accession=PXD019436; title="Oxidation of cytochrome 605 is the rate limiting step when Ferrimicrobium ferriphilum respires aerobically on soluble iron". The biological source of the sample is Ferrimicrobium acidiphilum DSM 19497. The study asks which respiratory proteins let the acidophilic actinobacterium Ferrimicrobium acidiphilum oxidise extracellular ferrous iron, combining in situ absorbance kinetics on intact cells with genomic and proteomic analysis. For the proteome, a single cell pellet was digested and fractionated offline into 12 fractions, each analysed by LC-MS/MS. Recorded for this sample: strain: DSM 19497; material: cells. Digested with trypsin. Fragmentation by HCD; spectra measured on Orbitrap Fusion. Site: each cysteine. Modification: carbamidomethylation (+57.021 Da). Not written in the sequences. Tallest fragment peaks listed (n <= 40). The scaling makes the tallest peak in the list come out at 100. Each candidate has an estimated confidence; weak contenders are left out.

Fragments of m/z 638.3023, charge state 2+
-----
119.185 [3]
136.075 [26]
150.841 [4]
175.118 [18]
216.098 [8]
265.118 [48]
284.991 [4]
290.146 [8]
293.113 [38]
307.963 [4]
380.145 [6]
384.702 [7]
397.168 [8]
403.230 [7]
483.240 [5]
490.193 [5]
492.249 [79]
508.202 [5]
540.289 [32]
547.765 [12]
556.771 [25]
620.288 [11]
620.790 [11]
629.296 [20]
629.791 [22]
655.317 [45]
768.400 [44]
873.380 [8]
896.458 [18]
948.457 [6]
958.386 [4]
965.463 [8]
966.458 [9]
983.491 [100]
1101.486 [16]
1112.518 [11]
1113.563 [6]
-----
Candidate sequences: {"YESQLDHLDR": 0.99}
Monoisotopic mass: 1274.5891 Da
Precursor mass error: +0.7 ppm
Intensity explained: 89%
Bonds covered: 9 of 9
Protein: Uncharacterized protein (FEAC_07740, A0A0D8FVP2)
Protein positions: 11-20
Species: Ferrimicrobium acidiphilum
What each peak is:
-----
119.185 [3] unassigned
136.075 [26] Y immonium
150.841 [4] unassigned
175.118 [18] y_1+
216.098 [8] internal SQ
265.118 [48] a_2+
284.991 [4] unassigned
290.146 [8] y_2+
293.113 [38] b_2+
307.963 [4] unassigned
380.145 [6] b_3+
384.702 [7] y_6++
397.168 [8] unassigned
403.230 [7] y_3+
483.240 [5] y_8-H2O++
490.193 [5] b_4-H2O+
492.249 [79] y_8++
508.202 [5] b_4+
540.289 [32] y_4+
547.765 [12] y_9-H2O++
556.771 [25] y_9++
620.288 [11] unassigned
620.790 [11] unassigned
629.296 [20] p-H2O++
629.791 [22] p-NH3++
655.317 [45] y_5+
768.400 [44] y_6+
873.380 [8] b_7+
896.458 [18] y_7+
948.457 [6] unassigned
958.386 [4] unassigned
965.463 [8] unassigned
966.458 [9] y_8-NH3+
983.491 [100] y_8+
1101.486 [16] b_9+
1112.518 [11] unassigned
1113.563 [6] unassigned
-----